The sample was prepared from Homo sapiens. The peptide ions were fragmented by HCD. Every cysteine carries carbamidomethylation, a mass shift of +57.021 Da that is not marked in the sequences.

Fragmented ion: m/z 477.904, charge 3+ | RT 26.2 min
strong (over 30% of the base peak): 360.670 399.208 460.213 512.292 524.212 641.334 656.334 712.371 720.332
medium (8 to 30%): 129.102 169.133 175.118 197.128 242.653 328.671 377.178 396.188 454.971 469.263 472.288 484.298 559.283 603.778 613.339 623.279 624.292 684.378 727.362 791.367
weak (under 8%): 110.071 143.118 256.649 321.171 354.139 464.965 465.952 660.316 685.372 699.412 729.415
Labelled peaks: y1 at 175.118; y3 at 377.178; y4 at 524.212; y5 at 623.279; y6 at 720.332; y6²⁺ at 360.670; y7 at 791.367; y7²⁺ at 396.188; b3 at 399.208; b4 at 512.292; b4²⁺ at 256.649; b5 at 641.334; b5²⁺ at 321.171; b6 at 712.371; y4-CH4SO at 460.213; y5-CH4SO at 559.283; y6-CH4SO at 656.334; y6-CH4SO²⁺ at 328.671; a4 at 484.298; a5 at 613.339; a6 at 684.378; int. PV-CO at 169.133; int. PV at 197.128
Top candidate: RQNLEAPVM[+15.9949]SDR
Reliability: very strong
Runners-up: none in contention
Formula: C57H98N20O21S; Intensity explained: 83%; Bonds covered: 8 of 11; From protein: Probable inactive serine protease 37 (PRSS37, A4D1T9); Organism: Homo sapiens; Observed mass: 1430.690 Da; Stretches of unproven order: R1-N3, S10-D11